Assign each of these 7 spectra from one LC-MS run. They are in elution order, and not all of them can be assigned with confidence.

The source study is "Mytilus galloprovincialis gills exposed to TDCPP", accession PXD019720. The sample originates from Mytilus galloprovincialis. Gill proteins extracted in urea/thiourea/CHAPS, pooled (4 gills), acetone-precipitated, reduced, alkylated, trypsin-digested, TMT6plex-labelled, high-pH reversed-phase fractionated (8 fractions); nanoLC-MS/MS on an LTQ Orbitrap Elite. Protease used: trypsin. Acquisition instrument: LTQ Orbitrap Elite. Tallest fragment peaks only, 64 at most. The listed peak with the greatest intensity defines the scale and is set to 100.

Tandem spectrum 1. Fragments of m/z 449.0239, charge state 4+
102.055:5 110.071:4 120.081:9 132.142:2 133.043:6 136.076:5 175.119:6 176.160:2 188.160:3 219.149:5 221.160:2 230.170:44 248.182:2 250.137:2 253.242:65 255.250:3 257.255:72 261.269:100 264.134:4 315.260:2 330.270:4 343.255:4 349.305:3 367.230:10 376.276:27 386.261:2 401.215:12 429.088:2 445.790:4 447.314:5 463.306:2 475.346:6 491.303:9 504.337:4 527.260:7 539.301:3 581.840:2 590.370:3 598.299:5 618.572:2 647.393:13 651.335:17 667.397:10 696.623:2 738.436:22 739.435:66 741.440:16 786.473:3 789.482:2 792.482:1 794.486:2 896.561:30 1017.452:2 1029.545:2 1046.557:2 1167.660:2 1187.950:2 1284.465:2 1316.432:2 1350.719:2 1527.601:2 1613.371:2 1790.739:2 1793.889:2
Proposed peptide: unidentified
Measured neutral mass: 1792.066 Da

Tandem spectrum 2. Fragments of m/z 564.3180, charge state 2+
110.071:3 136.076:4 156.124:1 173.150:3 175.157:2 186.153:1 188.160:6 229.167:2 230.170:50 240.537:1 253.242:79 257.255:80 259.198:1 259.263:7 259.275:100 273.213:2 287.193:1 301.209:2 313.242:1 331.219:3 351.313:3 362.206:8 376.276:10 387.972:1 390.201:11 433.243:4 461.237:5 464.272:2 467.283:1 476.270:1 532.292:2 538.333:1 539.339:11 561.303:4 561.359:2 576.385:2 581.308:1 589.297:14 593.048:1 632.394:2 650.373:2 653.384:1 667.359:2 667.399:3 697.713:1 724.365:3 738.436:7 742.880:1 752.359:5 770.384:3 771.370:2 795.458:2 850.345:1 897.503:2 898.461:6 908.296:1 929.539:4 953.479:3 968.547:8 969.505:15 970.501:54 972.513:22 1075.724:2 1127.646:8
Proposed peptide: none found
Measured neutral mass: 1126.621 Da

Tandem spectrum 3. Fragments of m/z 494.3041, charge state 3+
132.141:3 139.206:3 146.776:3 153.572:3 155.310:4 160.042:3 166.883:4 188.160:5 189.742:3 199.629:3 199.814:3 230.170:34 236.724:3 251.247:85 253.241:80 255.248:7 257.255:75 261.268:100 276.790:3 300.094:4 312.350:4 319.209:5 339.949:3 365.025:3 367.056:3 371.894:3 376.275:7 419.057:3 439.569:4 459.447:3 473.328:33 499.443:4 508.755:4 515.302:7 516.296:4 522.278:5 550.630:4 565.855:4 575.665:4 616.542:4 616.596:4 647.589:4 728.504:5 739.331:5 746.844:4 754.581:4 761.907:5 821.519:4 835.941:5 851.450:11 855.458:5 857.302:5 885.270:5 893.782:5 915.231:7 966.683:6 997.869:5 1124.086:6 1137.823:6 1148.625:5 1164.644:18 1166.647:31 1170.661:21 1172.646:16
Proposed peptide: no reliable match
Measured neutral mass: 1479.890 Da

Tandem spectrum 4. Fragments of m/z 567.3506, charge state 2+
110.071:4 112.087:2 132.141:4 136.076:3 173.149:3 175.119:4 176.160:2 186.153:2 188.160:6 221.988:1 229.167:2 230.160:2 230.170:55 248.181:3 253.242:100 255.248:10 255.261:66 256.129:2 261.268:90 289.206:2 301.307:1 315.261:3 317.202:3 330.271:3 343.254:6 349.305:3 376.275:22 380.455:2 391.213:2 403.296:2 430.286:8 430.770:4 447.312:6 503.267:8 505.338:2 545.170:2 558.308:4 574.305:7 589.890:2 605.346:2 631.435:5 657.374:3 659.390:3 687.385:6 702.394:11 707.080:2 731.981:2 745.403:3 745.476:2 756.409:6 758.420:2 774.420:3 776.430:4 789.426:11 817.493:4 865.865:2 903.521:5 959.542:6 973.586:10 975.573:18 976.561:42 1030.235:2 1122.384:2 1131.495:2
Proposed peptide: (+229.16)-SADAIAK(+229.16) (0.50)
Measured neutral mass: 1132.687 Da
Marked peaks: 376.275 = y1 +K(+229.16) | 447.312 = y2 +A | 631.435 = y4 +AI | 817.493 = y6 +AD | 317.202 = b1 +(+229.16)-S | 503.267 = b3 +AD | 574.305 = b4 +A | 687.385 = b5 +I | 758.420 = b6 +A | 430.286 = y2-NH3 | 289.206 = a1 | 659.390 = a5 | 230.170 = intact tag

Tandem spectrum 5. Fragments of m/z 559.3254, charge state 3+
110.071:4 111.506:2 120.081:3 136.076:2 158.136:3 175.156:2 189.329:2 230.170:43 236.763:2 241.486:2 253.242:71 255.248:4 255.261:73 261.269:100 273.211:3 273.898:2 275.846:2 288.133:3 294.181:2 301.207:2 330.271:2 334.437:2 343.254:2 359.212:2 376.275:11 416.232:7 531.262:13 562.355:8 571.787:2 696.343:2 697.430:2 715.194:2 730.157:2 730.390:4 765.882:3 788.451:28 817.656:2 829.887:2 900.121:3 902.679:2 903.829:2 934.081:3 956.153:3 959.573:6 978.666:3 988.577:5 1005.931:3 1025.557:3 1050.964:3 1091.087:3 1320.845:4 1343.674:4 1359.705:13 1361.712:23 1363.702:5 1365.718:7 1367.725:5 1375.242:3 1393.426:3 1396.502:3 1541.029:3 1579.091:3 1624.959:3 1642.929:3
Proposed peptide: (+229.16)-ADDK(+229.16)PEWK(+229.16) (0.85)
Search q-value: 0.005
Taxon: Mytilus galloprovincialis
Measured neutral mass: 1674.954 Da
Marked peaks: 376.275 = y1 +K(+229.16) | 562.355 = y2 +W | 788.451 = y4 +PE | 301.207 = b1 +(+229.16)-A | 416.232 = b2 +D | 531.262 = b3 +D | 273.211 = a1 | 230.170 = intact tag

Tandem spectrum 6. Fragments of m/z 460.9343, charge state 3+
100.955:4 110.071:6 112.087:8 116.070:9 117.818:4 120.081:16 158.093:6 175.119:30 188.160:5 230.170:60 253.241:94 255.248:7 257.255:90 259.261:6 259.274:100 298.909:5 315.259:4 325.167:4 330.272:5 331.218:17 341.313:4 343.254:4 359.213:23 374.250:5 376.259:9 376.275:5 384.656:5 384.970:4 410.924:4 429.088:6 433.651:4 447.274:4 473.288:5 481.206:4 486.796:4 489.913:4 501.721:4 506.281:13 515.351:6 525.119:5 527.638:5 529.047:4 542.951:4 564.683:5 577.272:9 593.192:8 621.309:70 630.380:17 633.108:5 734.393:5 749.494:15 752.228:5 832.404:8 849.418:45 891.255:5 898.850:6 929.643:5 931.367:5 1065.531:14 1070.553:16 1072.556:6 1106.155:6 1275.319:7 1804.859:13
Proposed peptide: (+229.16)-EFDLDK(+229.16)R (0.85)
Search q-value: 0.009
Taxon: Mytilus galloprovincialis
Measured neutral mass: 1379.781 Da
Marked peaks: 175.119 = y1 +R | 359.213 = b1 +(+229.16)-E | 506.281 = b2 +F | 621.309 = b3 +D | 734.393 = b4 +L | 849.418 = b5 +D | 158.093 = y1-NH3 | 515.351 = y2-NH3 | 630.380 = y3-NH3 | 331.218 = a1 | 112.087 = imm. R-NH3 | 120.081 = imm. F | 230.170 = intact tag

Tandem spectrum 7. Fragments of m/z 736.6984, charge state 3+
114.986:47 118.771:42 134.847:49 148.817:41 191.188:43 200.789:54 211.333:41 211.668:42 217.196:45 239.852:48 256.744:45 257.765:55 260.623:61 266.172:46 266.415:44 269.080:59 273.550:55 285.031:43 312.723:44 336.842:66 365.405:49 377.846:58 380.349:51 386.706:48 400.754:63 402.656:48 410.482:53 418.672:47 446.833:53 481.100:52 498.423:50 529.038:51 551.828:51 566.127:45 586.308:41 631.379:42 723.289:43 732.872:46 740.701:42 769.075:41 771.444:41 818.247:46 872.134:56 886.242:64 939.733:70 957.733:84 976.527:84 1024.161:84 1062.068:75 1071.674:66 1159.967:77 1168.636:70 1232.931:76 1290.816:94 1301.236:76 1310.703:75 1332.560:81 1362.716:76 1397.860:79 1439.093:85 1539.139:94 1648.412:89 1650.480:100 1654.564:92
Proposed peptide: no reliable match
Measured neutral mass: 2207.073 Da